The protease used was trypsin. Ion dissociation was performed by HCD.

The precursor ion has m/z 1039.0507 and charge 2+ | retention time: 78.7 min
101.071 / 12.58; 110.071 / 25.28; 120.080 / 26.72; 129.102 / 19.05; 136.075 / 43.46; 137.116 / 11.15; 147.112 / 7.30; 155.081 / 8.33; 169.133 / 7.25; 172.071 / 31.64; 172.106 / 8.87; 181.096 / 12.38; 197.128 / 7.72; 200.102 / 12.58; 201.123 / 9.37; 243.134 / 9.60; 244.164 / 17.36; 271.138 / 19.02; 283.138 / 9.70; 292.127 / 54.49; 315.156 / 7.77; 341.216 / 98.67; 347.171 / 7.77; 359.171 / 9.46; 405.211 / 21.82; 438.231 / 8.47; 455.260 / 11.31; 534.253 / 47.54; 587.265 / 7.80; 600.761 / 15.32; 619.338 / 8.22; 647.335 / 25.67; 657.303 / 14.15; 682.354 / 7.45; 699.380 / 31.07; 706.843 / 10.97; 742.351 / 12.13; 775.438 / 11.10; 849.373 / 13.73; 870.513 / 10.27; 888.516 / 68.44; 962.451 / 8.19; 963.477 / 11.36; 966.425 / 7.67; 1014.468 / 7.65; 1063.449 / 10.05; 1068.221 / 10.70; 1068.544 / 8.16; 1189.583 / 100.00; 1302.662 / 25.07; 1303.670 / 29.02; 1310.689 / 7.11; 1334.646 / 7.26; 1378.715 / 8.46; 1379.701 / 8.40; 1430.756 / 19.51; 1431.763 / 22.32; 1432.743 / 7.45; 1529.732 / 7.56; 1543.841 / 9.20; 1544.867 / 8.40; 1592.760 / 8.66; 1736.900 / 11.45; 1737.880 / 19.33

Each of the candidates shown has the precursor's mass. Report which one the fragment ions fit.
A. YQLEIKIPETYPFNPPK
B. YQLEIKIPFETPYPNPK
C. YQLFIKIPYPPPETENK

The peptide is YQLEIKIPETYPFNPPK (A).

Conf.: almost certain
What each peak is:
147.112,y1+
244.164,y2+
341.216,y3+
455.260,y4+
699.380,y6+
963.477,y8+
1189.583,y10+
1302.662,y11+
1430.756,y12+
1543.841,y13+
292.127,b2+
405.211,b3+
534.253,b4+
647.335,b5+
775.438,b6+
888.516,b7+
1378.715,b11+
1736.900,b14+
129.102,y1-H2O+
438.231,y4-NH3+
682.354,y6-NH3+
870.513,b7-H2O+
619.338,a5+
243.134,internal-LE
359.171,internal-PFN
101.071,Q immonium
120.080,F immonium
136.075,Y immonium
1303.670,y11+ M+1
1431.763,y12+ M+1